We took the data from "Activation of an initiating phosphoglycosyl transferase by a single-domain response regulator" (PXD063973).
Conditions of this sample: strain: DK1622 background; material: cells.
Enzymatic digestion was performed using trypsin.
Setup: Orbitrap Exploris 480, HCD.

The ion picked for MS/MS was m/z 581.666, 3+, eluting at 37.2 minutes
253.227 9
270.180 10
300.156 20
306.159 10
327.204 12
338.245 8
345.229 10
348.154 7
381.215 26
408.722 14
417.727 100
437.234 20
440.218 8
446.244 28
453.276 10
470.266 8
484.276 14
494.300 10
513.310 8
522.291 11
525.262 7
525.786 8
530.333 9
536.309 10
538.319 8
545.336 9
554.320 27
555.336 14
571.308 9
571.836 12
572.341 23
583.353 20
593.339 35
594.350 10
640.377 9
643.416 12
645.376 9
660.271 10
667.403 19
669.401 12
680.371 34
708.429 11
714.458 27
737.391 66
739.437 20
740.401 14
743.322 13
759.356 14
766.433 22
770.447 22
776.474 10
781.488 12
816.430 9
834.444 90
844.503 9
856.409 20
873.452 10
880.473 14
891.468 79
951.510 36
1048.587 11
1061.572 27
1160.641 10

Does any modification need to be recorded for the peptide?
No modification to report.

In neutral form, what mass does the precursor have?
1741.976 Da, where the mass equals 3 times (m/z − 1.00728).

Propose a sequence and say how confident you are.
#1 ALEGLVVGLGPGSFTGLR: 0.99

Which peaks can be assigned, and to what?
417.73 is y8++; 834.44 is y8; 891.47 is y9; 737.39 is y7; 593.34 is y5; 680.37 is y6; 1061.57 is y11; 739.44 is b8; 300.16 is int(LEG); 437.23 is y9-H2O++; 484.28 is b5; 408.72 is y8-H2O++; 327.20 is int(VGLG); 522.29 is y11-H2O++; 270.18 is int(GLV); 1160.64 is y12; 345.23 is y3; 873.45 is y9-H2O; 816.43 is y8-H2O

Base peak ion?
It is y8++ at m/z 417.727: the last 8 residues (PGSFTGLR), charge 2+.

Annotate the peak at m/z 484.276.
That's b5 at m/z 484.276, in other words the first 5 residues (ALEGL), charge 1+.

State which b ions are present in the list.
b5 and b8.

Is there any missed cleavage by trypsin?
Count: 0.